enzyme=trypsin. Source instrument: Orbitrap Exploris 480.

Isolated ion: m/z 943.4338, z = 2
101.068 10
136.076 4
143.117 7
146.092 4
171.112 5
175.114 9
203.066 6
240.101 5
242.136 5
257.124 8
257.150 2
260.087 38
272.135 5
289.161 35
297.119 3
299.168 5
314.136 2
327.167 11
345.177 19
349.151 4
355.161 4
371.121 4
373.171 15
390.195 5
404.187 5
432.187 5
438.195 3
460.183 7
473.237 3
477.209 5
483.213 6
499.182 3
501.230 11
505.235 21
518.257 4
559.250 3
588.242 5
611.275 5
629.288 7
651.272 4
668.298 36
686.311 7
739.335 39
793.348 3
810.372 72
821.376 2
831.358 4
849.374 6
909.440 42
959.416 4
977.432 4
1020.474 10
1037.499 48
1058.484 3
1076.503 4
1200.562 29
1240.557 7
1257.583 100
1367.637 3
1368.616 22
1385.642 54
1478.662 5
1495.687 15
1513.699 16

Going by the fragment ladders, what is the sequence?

With a charge of 2+, the precursor at m/z 943.4338 amounts to 1884.853 Da as a neutral molecule.

y ladder, read from the C-terminal end, beginning with water plus a proton (19.018):
y2 289.161: +270.143 = possibly N + R (order not shown)
y3 404.187: +115.026 = D
y4 505.235: +101.048 = T
y5 668.298: +163.063 = Y
y6 739.335: +71.037 = A
y7 810.372: +71.037 = A
y8 909.440: +99.068 = V
y9 1037.499: +128.059 = Q
y10 1200.562: +163.063 = Y
y11 1257.583: +57.021 = G
y12 1385.642: +128.059 = Q
y13 1513.699: +128.057 = Q
Spacing between the final y ion and MH+: 372.16 = possibly W + W

The b series goes from the N-terminus, and its starting value is a proton (1.007):
b2 203.066: +202.059 = possibly A + M, or D + S (order not shown)
b3 260.087: +57.021 = G
b4 373.171: +113.084 = L/I
b5 501.230: +128.059 = Q
b6 629.288: +128.058 = Q
b7 686.311: +57.023 = G
b8 849.374: +163.063 = Y
b9 977.432: +128.058 = Q
b10 1076.503: +99.071 = V

Combined: [202.059]GLQQGYQVAAYTD[270.143]. These steps give only the mass of each gap. I and L are not distinguished.

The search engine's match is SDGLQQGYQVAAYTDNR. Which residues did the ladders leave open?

202.059 = SD (calculated 202.059)
270.143 = NR (calculated 270.144)
Calculated mass 1884.860 Da; observed 1884.853 Da.

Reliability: 99%
Explained peaks: 136.076 is immonium Y, 143.117 is internal GL-CO, 171.112 is internal GL, 203.066 is b2, 257.124 is internal QQ, 260.087 is b3, 272.135 is y2-NH3, 289.161 is y2, 299.168 is internal GLQ, 345.177 is a4, 349.151 is internal QGY, 355.161 is b4-H2O, 373.171 is b4, 404.187 is y3, 473.237 is a5, 477.209 is internal QQGY, 501.230 is b5, 505.235 is y4, 611.275 is b6-H2O, 629.288 is b6, 651.272 is y5-NH3, 668.298 is y5, 686.311 is b7, 739.335 is y6, 793.348 is y7-NH3, 810.372 is y7, 821.376 is a8, 831.358 is b8-H2O, 849.374 is b8, 909.440 is y8, 959.416 is b9-H2O, 977.432 is b9, 1020.474 is y9-NH3, 1037.499 is y9, 1058.484 is b10-H2O, 1076.503 is b10, 1200.562 is y10, 1240.557 is y11-NH3, 1257.583 is y11, 1367.637 is y12-H2O, 1368.616 is y12-NH3, 1385.642 is y12, 1495.687 is y13-H2O, 1513.699 is y13